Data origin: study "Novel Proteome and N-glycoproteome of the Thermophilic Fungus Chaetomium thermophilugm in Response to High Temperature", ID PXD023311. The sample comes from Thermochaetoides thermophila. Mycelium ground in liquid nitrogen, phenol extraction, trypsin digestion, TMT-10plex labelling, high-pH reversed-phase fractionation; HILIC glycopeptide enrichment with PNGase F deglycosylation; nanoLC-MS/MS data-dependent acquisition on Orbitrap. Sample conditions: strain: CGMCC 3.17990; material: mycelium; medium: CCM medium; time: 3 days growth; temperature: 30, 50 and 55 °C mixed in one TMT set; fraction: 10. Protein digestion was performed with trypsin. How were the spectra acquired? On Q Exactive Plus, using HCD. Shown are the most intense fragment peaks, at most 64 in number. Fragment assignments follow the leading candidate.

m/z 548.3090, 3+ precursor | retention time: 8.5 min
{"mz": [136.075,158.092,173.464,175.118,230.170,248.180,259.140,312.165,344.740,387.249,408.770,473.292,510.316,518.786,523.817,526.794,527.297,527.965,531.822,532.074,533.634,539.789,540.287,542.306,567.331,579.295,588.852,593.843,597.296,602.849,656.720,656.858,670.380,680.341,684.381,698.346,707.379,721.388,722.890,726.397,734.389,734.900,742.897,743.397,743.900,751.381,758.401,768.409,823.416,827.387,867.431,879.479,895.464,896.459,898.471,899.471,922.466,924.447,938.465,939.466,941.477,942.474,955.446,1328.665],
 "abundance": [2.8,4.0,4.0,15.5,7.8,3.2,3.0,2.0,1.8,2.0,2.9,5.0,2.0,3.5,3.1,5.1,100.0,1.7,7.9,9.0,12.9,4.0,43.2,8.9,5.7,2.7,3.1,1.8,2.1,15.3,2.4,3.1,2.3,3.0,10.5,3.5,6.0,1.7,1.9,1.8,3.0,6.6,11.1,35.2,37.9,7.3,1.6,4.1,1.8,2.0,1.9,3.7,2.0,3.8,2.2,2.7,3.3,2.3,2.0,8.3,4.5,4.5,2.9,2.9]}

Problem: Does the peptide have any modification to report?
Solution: Yes - a TMT 6/10/11-plex tag on the N-terminus and a TMT 6/10/11-plex tag on K2.

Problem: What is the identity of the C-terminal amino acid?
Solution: Residue: arginine (R).

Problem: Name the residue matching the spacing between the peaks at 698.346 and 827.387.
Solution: With a residue mass of 129.043, glutamate (E) matches the gap of 129.041.

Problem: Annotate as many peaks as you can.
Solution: 175.118 y1 +R; 597.296 y5; 698.346 y6 +T; 827.387 y7 +E; 955.446 y8 +Q; 656.858 y9++ +K[TMT6plex]; 344.740 b2++ +[TMT6plex]-TK[TMT6plex]; 408.770 b3++ +Q; 473.292 b4++ +E; 523.817 b5++ +T; 567.331 b6++ +S; 602.849 b7++ +A; 684.381 b8++ +Y; 734.900 b9++ +T; 158.092 y1-NH3; 259.140 y2-NH3; 680.341 y6-H2O; 593.843 b7-H2O++; 726.397 b9-NH3++; 542.306 p-H2O+++; 136.075 imm(Y); 230.170 intact tag

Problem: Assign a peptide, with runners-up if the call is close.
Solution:
  [TMT6plex]-TK[TMT6plex]QETSAYTR (high)

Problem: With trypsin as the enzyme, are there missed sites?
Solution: Number missed: 1, directly after K2.

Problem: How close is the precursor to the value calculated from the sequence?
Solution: The calculated m/z equals 548.3103; accordingly, the error equals -2.4 ppm.

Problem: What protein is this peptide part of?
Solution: Uncharacterized protein (CTHT_0052600, G0SDQ3, Chaetomium thermophilum), residues 679 to 688.

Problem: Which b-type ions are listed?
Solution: b2, b3, b4, b5, b6, b7, b8 and b9.